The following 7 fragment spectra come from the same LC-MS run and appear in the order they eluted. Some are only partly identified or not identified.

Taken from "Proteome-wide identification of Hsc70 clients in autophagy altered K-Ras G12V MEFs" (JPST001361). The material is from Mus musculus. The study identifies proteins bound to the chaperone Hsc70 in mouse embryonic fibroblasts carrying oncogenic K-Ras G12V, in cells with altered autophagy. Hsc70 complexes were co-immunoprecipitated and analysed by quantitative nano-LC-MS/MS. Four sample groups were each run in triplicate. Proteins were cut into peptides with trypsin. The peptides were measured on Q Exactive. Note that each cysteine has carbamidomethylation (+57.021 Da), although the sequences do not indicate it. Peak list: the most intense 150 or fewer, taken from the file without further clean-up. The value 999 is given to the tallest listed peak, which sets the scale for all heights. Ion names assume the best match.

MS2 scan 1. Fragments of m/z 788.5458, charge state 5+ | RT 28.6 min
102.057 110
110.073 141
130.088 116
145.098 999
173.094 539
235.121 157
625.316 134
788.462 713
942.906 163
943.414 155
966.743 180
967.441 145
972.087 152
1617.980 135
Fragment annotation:
  625.32 y12^2
  972.09 y27^3
  173.09 b2 +TA
  130.09 y1-NH3
  145.10 a2
  235.12 int(PH)
  110.07 immonium H
Proposed peptides:
* TAMSTPHVAEPAENEHDEQDENGAEASAELRADAM(+15.99)AK - 0.50
* TAM(+15.99)STPHVAEPAENEHDEQDENGAEASAELRADAMAK - 0.10
Precursor neutral mass: 3937.693 Da

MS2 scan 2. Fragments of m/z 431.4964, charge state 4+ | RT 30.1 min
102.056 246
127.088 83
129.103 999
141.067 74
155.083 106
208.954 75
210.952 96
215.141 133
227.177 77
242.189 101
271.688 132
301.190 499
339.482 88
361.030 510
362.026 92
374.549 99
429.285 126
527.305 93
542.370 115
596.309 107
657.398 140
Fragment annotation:
  301.19 y3 +GPK
  429.29 y4 +K
  542.37 y5 +L
  271.69 y5^2
  657.40 y6 +D
  527.31 y10^2
  129.10 y1-H2O
  215.14 a2
  102.06 immonium E
Proposed peptides:
* IEGELKGPELDLKGPK - 0.90
Modified residues: none | Matched intensity: 62% | Taxon: Mus musculus | Precursor neutral mass: 1721.956 Da | Residues whose order the peaks leave open: I1-K6, G7-L10, G14-K16

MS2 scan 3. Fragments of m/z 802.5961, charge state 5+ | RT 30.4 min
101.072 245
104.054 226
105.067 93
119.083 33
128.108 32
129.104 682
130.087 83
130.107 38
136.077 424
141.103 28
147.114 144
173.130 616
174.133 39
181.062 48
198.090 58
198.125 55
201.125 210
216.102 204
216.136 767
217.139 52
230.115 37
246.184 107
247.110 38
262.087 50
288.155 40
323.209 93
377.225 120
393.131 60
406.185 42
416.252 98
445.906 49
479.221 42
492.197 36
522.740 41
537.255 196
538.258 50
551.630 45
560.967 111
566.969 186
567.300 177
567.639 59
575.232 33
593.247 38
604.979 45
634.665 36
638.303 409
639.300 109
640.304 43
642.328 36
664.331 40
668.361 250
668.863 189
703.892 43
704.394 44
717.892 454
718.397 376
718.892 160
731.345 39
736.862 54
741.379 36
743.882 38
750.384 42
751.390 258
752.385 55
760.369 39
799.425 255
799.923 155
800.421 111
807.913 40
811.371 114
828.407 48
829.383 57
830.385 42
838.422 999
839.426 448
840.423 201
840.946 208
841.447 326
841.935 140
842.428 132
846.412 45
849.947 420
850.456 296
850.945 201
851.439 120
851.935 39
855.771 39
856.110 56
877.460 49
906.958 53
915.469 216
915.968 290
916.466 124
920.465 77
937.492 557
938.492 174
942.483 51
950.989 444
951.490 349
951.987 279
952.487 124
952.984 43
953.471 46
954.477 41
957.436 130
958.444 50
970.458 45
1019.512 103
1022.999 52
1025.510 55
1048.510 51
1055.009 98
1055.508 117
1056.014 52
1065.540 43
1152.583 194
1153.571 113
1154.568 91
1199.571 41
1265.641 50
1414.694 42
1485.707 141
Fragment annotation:
  147.11 y1 +K
  246.18 y2 +V
  377.23 y3 +M
  537.26 y4 +C
  638.30 y5 +T
  751.39 y6 +I
  838.42 y7 +S
  937.49 y8 +V
  1065.54 y9 +Q
  1152.58 y10 +S
  829.38 y14^2
  1055.01 y18^2
  201.13 b2 +SI
  288.16 b3 +S
  416.25 b4 +K
  668.36 b13^2
  445.91 b13^3
  717.89 b14^2 +V
  799.43 b15^2 +Y
  849.95 b16^2 +T
  566.97 b16^3
  915.47 b17^2 +M
  950.99 b18^2 +A
  129.10 y1-H2O
  130.09 y1-NH3
  920.47 y8-NH3
  1048.51 y9-NH3
  840.95 b16-H2O^2
  906.96 b17-NH3^2
  942.48 b18-NH3^2
  173.13 a2
  198.13 int(SK-H2O)
  216.14 int(SK)
  230.12 int(TQ)
  262.09 int(TC)
  323.21 int(PPK)
  393.13 int(TCM)
  492.20 int(TCMV)
  101.07 immonium Q
  104.05 immonium M
  136.08 immonium Y
  130.11 y1-H2O isotope
  174.13 a2 isotope
  217.14 int(SK) isotope
  538.26 y4 isotope
  567.30 b16^3 isotope
  567.64 b16^3 2nd isotope
  639.30 y5 isotope
  640.30 y5 2nd isotope
  668.86 b13^2 isotope
  718.40 b14^2 isotope
  718.89 b14^2 2nd isotope
  799.92 b15^2 isotope
  800.42 b15^2 2nd isotope
  839.43 y7 isotope
  840.42 y7 2nd isotope
  841.45 b16-H2O^2 isotope
  850.46 b16^2 isotope
  915.97 b17^2 isotope
  916.47 b17^2 2nd isotope
  938.49 y8 isotope
  951.49 b18^2 isotope
  951.99 b18^2 2nd isotope
  952.49 b18^2 3rd isotope
  1055.51 y18^2 isotope
  1056.01 y18^2 2nd isotope
Proposed peptides:
* SISKPEGTPRGPQVYTMAPPKEEM(+15.99)TQSQVSITCMVK - 0.99
Modified residues: oxidation on M24 | Matched intensity: 80% | Precursor neutral mass: 4007.944 Da | Residues whose order the peaks leave open: S1-I2, P5-Q13, P19-E22, E23-Q26

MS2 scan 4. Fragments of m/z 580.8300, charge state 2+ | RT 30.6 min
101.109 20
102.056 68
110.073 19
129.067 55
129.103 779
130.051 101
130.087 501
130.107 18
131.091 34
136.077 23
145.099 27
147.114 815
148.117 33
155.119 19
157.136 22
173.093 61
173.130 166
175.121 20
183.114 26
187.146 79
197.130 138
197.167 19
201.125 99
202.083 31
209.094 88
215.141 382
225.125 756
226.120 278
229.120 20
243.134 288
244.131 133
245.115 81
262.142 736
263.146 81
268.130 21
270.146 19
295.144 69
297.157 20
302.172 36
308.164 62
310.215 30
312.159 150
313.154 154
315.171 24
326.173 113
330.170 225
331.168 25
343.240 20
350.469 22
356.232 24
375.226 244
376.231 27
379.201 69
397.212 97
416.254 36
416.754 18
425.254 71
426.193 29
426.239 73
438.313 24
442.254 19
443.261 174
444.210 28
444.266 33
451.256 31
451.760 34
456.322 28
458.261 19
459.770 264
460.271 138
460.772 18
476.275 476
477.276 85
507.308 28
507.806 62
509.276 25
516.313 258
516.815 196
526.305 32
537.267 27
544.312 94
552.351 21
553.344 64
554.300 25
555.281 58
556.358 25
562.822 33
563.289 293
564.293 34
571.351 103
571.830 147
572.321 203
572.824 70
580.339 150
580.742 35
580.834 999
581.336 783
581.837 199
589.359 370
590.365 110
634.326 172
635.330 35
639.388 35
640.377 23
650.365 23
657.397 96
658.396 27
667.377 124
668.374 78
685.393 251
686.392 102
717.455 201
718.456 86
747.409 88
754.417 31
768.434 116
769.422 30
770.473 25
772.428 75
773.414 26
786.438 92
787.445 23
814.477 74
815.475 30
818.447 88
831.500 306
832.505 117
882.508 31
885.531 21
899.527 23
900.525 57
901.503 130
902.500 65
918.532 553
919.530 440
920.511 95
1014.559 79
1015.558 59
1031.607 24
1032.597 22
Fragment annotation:
  147.11 y1 +K
  262.14 y2 +D
  375.23 y3 +L
  476.28 y4 +T
  589.36 y5 +L
  717.46 y6 +K
  831.50 y7 +N
  416.25 y7^2
  918.53 y8 +S
  459.77 y8^2
  516.31 y9^2 +L
  130.05 b1 +(+42.01)-S
  243.13 b2 +L
  330.17 b3 +S
  444.21 b4 +N
  685.39 b6 +KL
  786.44 b7 +T
  899.53 b8 +L
  1014.56 b9 +D
  129.10 y1-H2O
  130.09 y1-NH3
  244.13 y2-H2O
  245.12 y2-NH3
  458.26 y4-H2O
  571.35 y5-H2O
  814.48 y7-NH3
  900.53 y8-H2O
  901.50 y8-NH3
  451.26 y8-NH3^2
  507.31 y9-H2O^2
  225.13 b2-H2O
  312.16 b3-H2O
  554.30 b5-H2O
  555.28 b5-NH3
  667.38 b6-H2O
  768.43 b7-H2O
  769.42 b7-NH3
  882.51 b8-NH3
  102.06 a1
  215.14 a2
  302.17 a3
  657.40 a6
  571.83 parent-H2O^2
  572.32 parent-NH3^2
  580.83 parent^2
  173.13 int(LS-CO)
  183.11 int(LS-H2O)
  201.13 int(LS)
  202.08 int(SN)
  229.12 int(LD)
  297.16 int(LSN-H2O)
  315.17 int(LSN)
  356.23 int(NKL)
  443.26 int(LSNK)
  456.32 int(KLTL)
  101.11 immonium K
  130.11 y1-H2O isotope
  131.09 y1-NH3 isotope
  148.12 y1 isotope
  263.15 y2 isotope
  376.23 y3 isotope
  416.75 y7^2 isotope
  444.27 int(LSNK) isotope
  451.76 y8-NH3^2 isotope
  460.27 y8^2 isotope
  460.77 y8^2 2nd isotope
  477.28 y4 isotope
  516.82 y9^2 isotope
  572.82 parent-NH3^2 isotope
  581.34 parent^2 isotope
  581.84 parent^2 2nd isotope
  590.37 y5 isotope
  658.40 a6 isotope
  668.37 b6-H2O isotope
  686.39 b6 isotope
  718.46 y6 isotope
  787.45 b7 isotope
  815.48 y7-NH3 isotope
  832.51 y7 isotope
  902.50 y8-NH3 isotope
  919.53 y8 isotope
  1015.56 b9 isotope
Proposed peptides:
* (+42.01)-SLSNKLTLDK - 0.99
Modified residues: acetylation on the N-terminus | Matched intensity: 80% | Taxon: Mus musculus | Precursor neutral mass: 1159.645 Da | Residues whose order the peaks leave open: none

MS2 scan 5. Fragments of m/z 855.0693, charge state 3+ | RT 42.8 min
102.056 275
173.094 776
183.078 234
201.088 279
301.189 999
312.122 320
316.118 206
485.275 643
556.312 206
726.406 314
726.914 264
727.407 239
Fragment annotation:
  301.19 y3 +PGK
  485.28 y5 +PS
  556.31 y6 +A
  201.09 b2 +EA
  183.08 b2-H2O
  312.12 b3-H2O
  102.06 a1
  173.09 a2
Proposed peptides:
* EAEADLSFQSFHSTQTDLAPSPGK - 0.60
Precursor neutral mass: 2562.186 Da

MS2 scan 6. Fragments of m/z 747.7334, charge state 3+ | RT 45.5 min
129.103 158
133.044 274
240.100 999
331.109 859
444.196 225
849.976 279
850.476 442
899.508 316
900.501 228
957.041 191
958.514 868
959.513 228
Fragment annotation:
  958.51 y8
  849.98 y15^2
  899.51 y16^2 +V
  331.11 b3 +(+42.01)-ACG
  444.20 b4 +L
  133.04 immonium C(cam)
  850.48 y15^2 isotope
  959.51 y8 isotope
Proposed peptides:
* (+42.01)-ACGLVASNLNLKPGECLKVR - 0.60
Precursor neutral mass: 2240.178 Da

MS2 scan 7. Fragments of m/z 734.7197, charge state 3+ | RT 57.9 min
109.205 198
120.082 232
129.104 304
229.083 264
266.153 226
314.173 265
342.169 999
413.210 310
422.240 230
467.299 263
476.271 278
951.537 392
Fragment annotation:
  422.24 y3 +FQK
  951.54 y8
  476.27 y8^2
  229.08 b2 +(+42.01)-AD
  342.17 b3 +L
  413.21 b4 +A
  129.10 y1-H2O
  314.17 a3
  120.08 immonium F
Proposed peptides:
* (+42.01)-ADLANEEKPAVAPSVFVFQK - 0.90
Modified residues: acetylation on the N-terminus | Matched intensity: 83% | Taxon: Mus musculus | Precursor neutral mass: 2201.137 Da | Residues whose order the peaks leave open: A1-D2, N5-A12, P13-V17, F18-K20